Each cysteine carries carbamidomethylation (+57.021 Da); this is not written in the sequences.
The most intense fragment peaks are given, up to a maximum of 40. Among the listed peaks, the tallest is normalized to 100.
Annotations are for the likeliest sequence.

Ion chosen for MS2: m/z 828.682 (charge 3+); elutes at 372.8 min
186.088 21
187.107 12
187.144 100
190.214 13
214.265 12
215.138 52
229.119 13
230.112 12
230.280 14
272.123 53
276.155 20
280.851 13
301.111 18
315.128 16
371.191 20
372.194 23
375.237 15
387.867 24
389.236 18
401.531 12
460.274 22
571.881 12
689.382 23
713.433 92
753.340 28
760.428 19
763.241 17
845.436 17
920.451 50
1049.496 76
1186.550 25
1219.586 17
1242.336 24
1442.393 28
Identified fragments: 186.088 is b2 | 276.155 is y2 | 301.111 is b3 | 315.128 is internal QDA | 372.194 is y7-NH3^2 | 389.236 is y3 | 460.274 is y4 | 689.382 is y6 | 760.428 is y7 | 920.451 is y8 | 1049.496 is y9 | 1219.586 is y11
First choice: NADMAEDM(ox)QQDAVECATQALEK
Match probability: 0.50
Close rivals: NADM(ox)AEDMQQDAVECATQALEK [0.35]
These differ only in where the modification sits.

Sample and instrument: Origin (species): Trichoplax sp. H2. The sample: material: whole animals. Enzyme used for proteolysis: trypsin. The spectra come from Q Exactive, and fragmentation was by HCD.